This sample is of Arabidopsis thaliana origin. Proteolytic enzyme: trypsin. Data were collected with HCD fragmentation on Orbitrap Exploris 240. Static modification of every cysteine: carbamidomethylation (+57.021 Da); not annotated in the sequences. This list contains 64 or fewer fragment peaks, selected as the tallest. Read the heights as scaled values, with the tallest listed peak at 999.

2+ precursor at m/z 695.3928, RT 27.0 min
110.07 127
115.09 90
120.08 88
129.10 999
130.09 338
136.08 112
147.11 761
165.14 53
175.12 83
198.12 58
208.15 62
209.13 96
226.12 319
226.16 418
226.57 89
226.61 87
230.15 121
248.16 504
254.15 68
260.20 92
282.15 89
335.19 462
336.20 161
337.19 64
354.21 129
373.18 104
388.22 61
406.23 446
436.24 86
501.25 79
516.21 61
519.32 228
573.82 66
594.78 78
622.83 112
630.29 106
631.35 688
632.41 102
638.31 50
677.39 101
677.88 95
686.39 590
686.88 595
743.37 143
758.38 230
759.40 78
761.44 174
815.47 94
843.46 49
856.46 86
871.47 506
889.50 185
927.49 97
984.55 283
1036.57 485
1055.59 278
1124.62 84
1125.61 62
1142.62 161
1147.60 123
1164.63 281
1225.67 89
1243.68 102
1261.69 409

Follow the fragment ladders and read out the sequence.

Since the precursor at m/z 695.3928 has charge 2+, its neutral mass is 1388.771 Da.

Take water plus a proton (19.018) as the start and read the y series from the C-terminus:
y1 147.11: +128.09 = K
y2 248.16: +101.05 = T
y3 335.19: +87.03 = S
y4 406.23: +71.04 = A
y5 519.32: +113.09 = L/I
y6 632.41: +113.09 = L/I
y7 761.44: +129.03 = E
y8 889.50: +128.06 = Q
y9 1036.57: +147.07 = F
y10 1164.63: +128.06 = Q
y11 1261.69: +97.06 = P
From the last y ion to the intact peptide (MH+): 128.09 = K

b-ion series, N-terminus onward, starting at 1.007 (a proton):
b2 226.16: +225.15 = a gap that fits K + P (order open)
b3 354.21: +128.05 = Q
b? 758.38: +404.17 = an unassigned stretch
b? 871.47: +113.09 = L/I
b? 984.55: +113.08 = L/I
b? 1055.59: +71.04 = A
b? 1142.62: +87.03 = S
b? 1243.68: +101.06 = T
From the final b ion to the whole peptide (MH+ minus water): 128.09 = K

The match is KPQFQEIIASTK (calculated mass 1388.766 Da). Caveat: nothing in these steps tells L from I.

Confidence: almost certain
Assignments: 120.08 -> Imm-F, 129.10 -> y1-H2O, 130.09 -> y1-NH3, 147.11 -> y1, 198.12 -> PQ-CO internal, 208.15 -> b2-H2O, 209.13 -> b2-NH3, 226.12 -> PQ internal, 226.16 -> b2, 230.15 -> y2-H2O, 248.16 -> y2, 335.19 -> y3, 336.20 -> b3-H2O, 337.19 -> b3-NH3, 354.21 -> b3, 388.22 -> y4-H2O, 406.23 -> y4, 436.24 -> b7++, 519.32 -> y5, 573.82 -> y10-H2O++, 622.83 -> y11-NH3++, 630.29 -> PQFQE internal, 631.35 -> y11++, 632.41 -> y6, 686.39 -> precursor-H2O++, 686.88 -> precursor-NH3++, 743.37 -> PQFQEI internal, 758.38 -> b6, 761.44 -> y7, 871.47 -> b7, 889.50 -> y8, 984.55 -> b8, 1036.57 -> y9, 1055.59 -> b9, 1124.62 -> b10-H2O, 1125.61 -> b10-NH3, 1142.62 -> b10, 1147.60 -> y10-NH3, 1164.63 -> y10, 1225.67 -> b11-H2O, 1243.68 -> b11, 1261.69 -> y11